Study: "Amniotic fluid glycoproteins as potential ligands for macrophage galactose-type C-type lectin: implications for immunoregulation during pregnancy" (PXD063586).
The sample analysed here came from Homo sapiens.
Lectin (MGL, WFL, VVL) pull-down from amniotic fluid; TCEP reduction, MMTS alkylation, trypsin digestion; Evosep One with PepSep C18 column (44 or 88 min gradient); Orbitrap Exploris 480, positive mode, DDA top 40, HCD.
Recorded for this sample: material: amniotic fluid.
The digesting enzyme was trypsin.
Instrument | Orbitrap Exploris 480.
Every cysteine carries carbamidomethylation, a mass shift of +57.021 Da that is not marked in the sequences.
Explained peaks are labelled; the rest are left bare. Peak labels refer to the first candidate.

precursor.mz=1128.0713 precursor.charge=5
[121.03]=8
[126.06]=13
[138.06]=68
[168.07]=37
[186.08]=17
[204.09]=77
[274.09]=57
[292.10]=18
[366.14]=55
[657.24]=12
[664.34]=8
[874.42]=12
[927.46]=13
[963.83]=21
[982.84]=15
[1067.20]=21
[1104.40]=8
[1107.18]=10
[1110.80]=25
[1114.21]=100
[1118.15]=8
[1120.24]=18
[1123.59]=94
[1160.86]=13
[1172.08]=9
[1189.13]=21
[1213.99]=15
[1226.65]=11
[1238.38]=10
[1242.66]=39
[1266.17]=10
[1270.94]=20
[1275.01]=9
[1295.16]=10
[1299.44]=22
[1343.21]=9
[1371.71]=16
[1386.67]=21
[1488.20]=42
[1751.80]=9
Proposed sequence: not identified